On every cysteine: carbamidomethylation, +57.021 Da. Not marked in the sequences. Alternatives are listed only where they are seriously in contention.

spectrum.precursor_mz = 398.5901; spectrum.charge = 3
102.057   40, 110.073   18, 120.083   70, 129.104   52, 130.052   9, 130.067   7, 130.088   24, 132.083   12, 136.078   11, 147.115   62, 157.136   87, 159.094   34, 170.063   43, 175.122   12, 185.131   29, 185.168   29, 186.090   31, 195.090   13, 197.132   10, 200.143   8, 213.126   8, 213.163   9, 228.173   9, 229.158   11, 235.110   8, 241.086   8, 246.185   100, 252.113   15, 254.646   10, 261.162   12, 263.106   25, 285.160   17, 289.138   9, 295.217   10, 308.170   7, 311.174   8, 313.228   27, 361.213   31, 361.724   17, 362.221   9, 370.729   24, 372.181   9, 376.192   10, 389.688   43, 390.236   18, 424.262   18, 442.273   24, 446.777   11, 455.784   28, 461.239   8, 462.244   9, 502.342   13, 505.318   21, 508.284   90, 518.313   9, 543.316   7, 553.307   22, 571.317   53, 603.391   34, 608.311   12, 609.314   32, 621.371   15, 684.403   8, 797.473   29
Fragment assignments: y1 +R at 175.122, y4 +ITI at 502.342, y5 +T at 603.391, y6++ +H at 370.729, y7 +G at 797.473, y8++ +L at 455.784, y9++ +V at 505.318, b2 +AI at 185.131, y6-H2O++ at 361.724, y7-H2O++ at 390.236, y8-H2O++ at 446.777, a2 at 157.136, imm. H at 110.073
Assignment: AIVLGHTITIR (0.99)
Calculated monoisotopic mass: 1192.7292 Da
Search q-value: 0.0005
Taxon: Brochothrix thermosphacta
Probably mixed in: KAIEEIFDVK (3+), giving y1 at 147.115, b2 at 200.143, y2 at 246.185, b3 at 313.228, y3 at 361.213, b4 at 442.273, y4 at 508.284, b5 at 571.317, y5 at 621.371, b6 at 684.403

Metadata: The sample: material: bacterial cells; medium: meat simulation medium; time: exponential growth phase. The protease here was trypsin. Acquisition details: instrument Q Exactive HF-X, fragmentation HCD.